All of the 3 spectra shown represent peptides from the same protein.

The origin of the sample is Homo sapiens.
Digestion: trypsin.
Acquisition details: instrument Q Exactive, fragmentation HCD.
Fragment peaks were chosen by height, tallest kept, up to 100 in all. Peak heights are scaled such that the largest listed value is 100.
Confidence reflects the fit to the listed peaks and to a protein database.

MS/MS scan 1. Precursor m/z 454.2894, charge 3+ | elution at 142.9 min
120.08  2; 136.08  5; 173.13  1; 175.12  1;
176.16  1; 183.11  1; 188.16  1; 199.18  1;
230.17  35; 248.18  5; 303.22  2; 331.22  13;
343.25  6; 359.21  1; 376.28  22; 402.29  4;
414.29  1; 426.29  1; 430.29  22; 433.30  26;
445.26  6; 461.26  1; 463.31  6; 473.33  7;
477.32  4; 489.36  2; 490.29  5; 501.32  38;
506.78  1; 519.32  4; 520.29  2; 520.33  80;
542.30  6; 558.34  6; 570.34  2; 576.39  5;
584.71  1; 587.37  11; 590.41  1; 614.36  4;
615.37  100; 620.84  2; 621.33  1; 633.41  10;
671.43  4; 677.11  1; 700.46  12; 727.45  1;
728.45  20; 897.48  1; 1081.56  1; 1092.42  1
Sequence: [TMT6plex]-TVANLLSGK[TMT6plex]
Confidence in the match: 99%
Fragment matches: tag ion at 230.17, a1 at 303.22, b1 at 331.22, y1 at 376.28, a2 at 402.29, b2 at 430.29, y2 at 433.30, a3 at 473.33, b3 at 501.32, y3 at 520.33, a4 at 587.37, b4 at 615.37, y4 at 633.41, a5 at 700.46, b5 at 728.45

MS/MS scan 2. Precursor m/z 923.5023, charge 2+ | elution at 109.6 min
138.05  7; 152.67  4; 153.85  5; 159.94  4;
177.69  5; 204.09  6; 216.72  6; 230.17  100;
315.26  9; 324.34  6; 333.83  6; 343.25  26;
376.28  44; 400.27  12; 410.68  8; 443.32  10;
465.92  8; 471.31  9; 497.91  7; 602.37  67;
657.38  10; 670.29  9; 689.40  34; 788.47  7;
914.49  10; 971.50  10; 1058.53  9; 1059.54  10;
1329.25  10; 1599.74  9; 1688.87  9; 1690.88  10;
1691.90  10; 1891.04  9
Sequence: [TMT6plex]-LGAGEGGEASVSPEK[TMT6plex]
Confidence in the match: 99%
Fragment matches: tag ion at 230.17, a1 at 315.26, b1 at 343.25, y1 at 376.28, b2 at 400.27, a3 at 443.32, b3 at 471.31, y3 at 602.37, b5 at 657.38, y4 at 689.40, y5 at 788.47, prec-18(2+) at 914.49, b9 at 971.50, b10 at 1058.53, b10 13C at 1059.54

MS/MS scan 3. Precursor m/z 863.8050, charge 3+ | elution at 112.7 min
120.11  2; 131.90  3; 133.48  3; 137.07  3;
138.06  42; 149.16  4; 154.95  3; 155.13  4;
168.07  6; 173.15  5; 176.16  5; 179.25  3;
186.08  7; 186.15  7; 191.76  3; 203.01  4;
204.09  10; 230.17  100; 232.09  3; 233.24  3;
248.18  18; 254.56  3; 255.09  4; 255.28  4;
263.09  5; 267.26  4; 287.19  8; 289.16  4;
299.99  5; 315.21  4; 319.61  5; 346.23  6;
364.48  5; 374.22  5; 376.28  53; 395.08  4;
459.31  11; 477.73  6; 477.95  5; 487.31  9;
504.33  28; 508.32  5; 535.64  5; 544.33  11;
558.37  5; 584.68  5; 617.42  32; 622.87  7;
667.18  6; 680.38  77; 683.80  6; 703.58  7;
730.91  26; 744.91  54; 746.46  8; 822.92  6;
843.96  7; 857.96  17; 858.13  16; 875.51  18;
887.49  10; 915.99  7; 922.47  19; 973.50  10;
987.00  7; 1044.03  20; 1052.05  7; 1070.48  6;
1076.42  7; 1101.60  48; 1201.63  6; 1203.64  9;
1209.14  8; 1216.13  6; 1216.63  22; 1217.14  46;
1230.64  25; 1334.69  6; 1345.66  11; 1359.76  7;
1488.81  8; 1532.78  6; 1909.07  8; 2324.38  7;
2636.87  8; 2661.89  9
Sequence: [TMT6plex]-GSLGSQGAK[TMT6plex]DEPEEELQK[TMT6plex]
Confidence in the match: 99%
Fragment matches: tag ion at 230.17, b1 at 287.19, a2 at 346.23, b2 at 374.22, y1 at 376.28, a3 at 459.31, b3 at 487.31, y2 at 504.33, b4 at 544.33, y3 at 617.42, b9(2+) at 622.87, b10(2+) at 680.38, b11(2+) at 744.91, y4 at 746.46, b13(2+) at 857.96, prec-17(3+) at 858.13, y5 at 875.51, b8 at 887.49, y12(2+) at 915.99, b14(2+) at 922.47, b15(2+) at 987.00, y15(2+) at 1052.05, y7 at 1101.60, y8 at 1230.64, y9 at 1345.66, b10 at 1359.76, b11 at 1488.81

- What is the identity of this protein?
  Treacle protein (TCOF1, Q13428).

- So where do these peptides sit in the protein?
  TVANLLSGK (147-155), LGAGEGGEASVSPEK (1367-1381), GSLGSQGAKDEPEEELQK (1406-1423).

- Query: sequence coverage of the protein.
  That is 42 of 1488 residues, so 3%.